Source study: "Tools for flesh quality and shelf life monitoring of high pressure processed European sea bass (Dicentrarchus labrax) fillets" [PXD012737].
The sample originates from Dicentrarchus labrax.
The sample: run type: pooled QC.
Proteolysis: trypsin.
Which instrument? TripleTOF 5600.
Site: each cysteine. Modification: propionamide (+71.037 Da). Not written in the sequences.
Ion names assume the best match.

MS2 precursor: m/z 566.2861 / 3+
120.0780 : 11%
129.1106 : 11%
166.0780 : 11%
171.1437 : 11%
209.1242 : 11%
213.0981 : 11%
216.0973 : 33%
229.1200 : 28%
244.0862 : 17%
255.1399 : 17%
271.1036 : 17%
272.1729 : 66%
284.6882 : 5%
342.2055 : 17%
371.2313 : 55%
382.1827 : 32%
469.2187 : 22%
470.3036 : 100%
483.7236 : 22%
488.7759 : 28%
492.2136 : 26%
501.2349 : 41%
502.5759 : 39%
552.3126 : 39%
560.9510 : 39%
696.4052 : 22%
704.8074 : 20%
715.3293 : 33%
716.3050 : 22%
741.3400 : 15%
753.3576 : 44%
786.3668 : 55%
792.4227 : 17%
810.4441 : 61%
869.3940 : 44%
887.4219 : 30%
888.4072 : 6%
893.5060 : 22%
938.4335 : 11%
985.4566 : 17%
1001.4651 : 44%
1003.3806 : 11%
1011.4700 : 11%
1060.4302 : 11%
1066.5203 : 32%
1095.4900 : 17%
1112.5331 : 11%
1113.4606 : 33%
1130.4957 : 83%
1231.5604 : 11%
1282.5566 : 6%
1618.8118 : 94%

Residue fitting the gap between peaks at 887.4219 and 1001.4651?
The step is 114.0432; asparagine (N) has residue mass 114.0429 and matches it.

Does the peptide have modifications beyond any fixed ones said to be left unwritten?
Yes, oxidation on M6.

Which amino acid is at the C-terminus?
That is arginine (R).

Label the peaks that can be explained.
120.0780 -> Imm-F | 216.0973 -> internal-TN | 272.1729 -> y(2) | 469.2187 -> b(4) | 470.3036 -> y(4) | 501.2349 -> b(9)^2 | 696.4052 -> y(6) | 715.3293 -> b(6) | 753.3576 -> b(14)-NH3^2 | 786.3668 -> b(7) | 792.4227 -> y(7)-H2O | 810.4441 -> y(7) | 869.3940 -> b(8)-H2O | 887.4219 -> b(8) | 1001.4651 -> b(9) | 1112.5331 -> y(10)-NH3 | 1113.4606 -> b(10)-NH3 | 1130.4957 -> b(10)

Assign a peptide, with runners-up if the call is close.
SPFHVM(+15.99)ATNEPVVPR (99%)

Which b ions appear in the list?
b4, b6, b7, b8, b9 and b10.